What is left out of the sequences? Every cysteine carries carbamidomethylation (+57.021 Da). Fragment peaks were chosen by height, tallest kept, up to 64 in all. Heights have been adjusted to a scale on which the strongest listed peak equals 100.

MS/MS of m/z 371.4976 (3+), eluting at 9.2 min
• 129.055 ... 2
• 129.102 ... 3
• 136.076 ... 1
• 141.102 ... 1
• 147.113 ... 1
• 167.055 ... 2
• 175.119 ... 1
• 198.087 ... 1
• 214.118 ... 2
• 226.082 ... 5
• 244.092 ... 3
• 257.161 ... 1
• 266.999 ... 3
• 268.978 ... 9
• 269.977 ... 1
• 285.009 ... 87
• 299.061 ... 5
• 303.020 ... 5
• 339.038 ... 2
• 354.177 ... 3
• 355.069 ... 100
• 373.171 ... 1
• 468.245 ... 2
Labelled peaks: imm. Y at 136.076, y_1 at 175.119
Call: ACYDEGK(gg)R
Probability: 0.60
Neutral mass: 1111.471 Da

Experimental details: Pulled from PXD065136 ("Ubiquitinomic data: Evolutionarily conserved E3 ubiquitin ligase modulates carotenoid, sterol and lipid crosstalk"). Material from Phaffia rhodozyma was analysed. Experimental condition: strain: CBS 6938; material: cells; time: 12 h culture; extract: K-ε-GG ubiquitin remnant peptide enrichment. The proteins had been digested by trypsin. Acquisition: HCD on Q Exactive HF-X.